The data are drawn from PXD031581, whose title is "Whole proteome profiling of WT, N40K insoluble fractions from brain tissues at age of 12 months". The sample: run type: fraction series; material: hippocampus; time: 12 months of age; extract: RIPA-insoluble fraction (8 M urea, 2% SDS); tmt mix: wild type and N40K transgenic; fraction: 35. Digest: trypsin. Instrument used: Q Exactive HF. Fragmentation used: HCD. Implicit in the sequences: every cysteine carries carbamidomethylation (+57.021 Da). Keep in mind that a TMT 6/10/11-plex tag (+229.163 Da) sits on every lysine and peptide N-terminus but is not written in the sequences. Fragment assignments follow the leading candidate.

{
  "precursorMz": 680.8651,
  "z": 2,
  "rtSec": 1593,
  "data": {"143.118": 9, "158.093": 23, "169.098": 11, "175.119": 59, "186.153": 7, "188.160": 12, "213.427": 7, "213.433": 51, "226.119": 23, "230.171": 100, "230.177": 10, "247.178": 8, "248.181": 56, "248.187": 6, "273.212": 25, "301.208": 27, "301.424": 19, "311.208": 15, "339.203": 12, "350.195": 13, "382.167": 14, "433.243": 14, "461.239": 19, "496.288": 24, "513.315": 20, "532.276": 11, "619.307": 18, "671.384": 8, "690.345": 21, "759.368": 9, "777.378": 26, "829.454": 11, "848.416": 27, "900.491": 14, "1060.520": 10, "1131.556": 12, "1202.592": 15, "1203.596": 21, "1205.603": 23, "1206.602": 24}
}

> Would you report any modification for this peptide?
No, none.

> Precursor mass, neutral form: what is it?
That works out to 1359.716 Da: (m/z − 1.00728) × 2.

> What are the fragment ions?
175.119	y_1+ +R
513.315	y_5+
671.384	y_7+ +SA
829.454	y_9+ +SA
900.491	y_10+ +A
1060.520	y_11+ +C
301.208	b_1+ +A
461.239	b_2+ +C
532.276	b_3+ +A
619.307	b_4+ +S
690.345	b_5+ +A
777.378	b_6+ +S
848.416	b_7+ +A
158.093	y_1-NH3+
496.288	y_5-NH3+
759.368	b_6-H2O+
273.212	a_1+
433.243	a_2+
169.098	int. AP
226.119	int. PAG
339.203	int. PAGL
230.171	intact tag

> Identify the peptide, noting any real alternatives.
ACASASAPAGLR
Reliability: 0.99

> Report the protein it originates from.
RIKEN cDNA 5031439G07 gene (5031439G07Rik, B1APX2), residues 10 to 21.

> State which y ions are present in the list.
y1, y5, y7, y9, y10 and y11.

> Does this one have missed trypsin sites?
Missed cleavages: none.